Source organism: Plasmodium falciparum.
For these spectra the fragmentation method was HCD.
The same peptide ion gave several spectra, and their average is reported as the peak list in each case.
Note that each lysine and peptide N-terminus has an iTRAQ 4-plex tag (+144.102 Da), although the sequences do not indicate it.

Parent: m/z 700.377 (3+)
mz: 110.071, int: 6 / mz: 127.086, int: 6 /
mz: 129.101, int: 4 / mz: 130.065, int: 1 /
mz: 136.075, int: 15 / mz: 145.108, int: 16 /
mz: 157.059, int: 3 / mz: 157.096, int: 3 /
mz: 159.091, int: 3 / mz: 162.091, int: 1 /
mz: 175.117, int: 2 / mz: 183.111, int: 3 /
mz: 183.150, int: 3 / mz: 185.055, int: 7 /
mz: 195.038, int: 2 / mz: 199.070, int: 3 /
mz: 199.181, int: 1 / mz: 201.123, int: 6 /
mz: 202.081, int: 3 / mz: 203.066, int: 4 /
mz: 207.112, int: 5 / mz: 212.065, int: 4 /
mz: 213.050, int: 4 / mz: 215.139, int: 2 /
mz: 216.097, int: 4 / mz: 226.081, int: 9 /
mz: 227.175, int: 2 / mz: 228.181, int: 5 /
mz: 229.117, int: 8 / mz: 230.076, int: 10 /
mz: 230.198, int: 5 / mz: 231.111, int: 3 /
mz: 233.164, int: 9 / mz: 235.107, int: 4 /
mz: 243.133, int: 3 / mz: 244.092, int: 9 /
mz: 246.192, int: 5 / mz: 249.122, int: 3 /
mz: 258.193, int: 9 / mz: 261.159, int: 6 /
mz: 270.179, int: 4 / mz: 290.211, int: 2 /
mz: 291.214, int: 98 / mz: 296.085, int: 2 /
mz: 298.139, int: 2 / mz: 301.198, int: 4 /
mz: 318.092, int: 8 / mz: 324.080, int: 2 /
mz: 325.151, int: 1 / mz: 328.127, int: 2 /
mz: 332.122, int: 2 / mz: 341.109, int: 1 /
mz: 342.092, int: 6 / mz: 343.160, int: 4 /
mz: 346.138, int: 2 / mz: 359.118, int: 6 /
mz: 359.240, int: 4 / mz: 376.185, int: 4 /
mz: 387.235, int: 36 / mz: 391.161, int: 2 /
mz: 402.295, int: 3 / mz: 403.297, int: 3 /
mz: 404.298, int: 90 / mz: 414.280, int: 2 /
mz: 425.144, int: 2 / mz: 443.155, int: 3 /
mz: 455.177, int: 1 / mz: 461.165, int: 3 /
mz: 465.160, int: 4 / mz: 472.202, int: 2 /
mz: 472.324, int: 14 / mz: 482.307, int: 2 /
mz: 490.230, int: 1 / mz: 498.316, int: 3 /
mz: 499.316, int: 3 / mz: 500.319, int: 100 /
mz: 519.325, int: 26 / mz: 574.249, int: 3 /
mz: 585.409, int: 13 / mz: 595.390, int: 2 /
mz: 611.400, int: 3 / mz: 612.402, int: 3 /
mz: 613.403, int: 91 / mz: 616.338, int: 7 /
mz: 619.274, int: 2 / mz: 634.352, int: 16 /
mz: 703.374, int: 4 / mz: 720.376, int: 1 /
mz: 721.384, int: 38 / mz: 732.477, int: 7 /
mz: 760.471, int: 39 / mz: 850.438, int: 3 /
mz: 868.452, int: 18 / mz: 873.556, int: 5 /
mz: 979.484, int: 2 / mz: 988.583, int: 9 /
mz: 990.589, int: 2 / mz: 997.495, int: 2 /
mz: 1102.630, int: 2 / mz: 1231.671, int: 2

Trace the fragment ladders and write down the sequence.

Since the precursor at m/z 700.377 has charge 3+, its neutral mass is 2098.109 Da.

With water plus a proton (19.018) as the starting point, the y ladder from the C-terminus reads:
y1 291.214: +272.196 = K(+144.10)
y2 404.298: +113.084 = L/I
y3 519.325: +115.027 = D
y4 634.352: +115.027 = D
y5 721.384: +87.032 = S
y6 868.452: +147.068 = F
y7 997.495: +129.043 = E
Last y -> MH+ (whole peptide): 1101.62 = a gap, left open

b series from the N-terminal end, starting value H+ (1.007):
b1 258.193: +257.186 = L/I with the terminal +144.10
b2 387.235: +129.042 = E
b3 500.319: +113.084 = L/I
b4 613.403: +113.084 = L/I
b5 760.471: +147.068 = F
b6 873.556: +113.085 = L/I
b7 988.583: +115.027 = D
b8 1102.630: +114.047 = N
b9 1231.671: +129.041 = E

The peptide that matches is LELLFLDNEFSDDIK, with a calculated mass of 2098.108 Da. Note that the steps do not separate L from I.

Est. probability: 99%
Labelled peaks: y1 (291.214); y2 (404.298); y3 (519.325); y4 (634.352); y5 (721.384); y6 (868.452); y7 (997.495); b1 (258.193); b2 (387.235); b3 (500.319); b4 (613.403); b5 (760.471); b6 (873.556); b7 (988.583); b8 (1102.630); b9 (1231.671); y4-H2O (616.338); y5-H2O (703.374); y6-H2O (850.438); y7-H2O (979.484); b3-H2O (482.307); b4-H2O (595.390); a1 (230.198); a2 (359.240); a3 (472.324); a4 (585.409); a5 (732.477); internal SD-H2O (185.055); internal LL-CO (199.181); internal LD-CO (201.123); internal DN-CO (202.081); internal SD (203.066); internal FS-CO (207.112); internal EL-CO (215.139); internal NE-CO (216.097); internal NE-H2O (226.081); internal LL (227.175); internal LD (229.117); internal DN (230.076); internal LF-CO (233.164); internal FS (235.107); internal EL (243.133); internal NE (244.092); internal LF (261.159); internal SDD (318.092); internal DNE-H2O (341.109); internal LDN (343.160); internal DNE (359.118); internal FLD (376.185); internal NEF (391.161); internal FSDD (465.160); internal LDNE (472.202); internal FLDN (490.230); whole tag (145.108)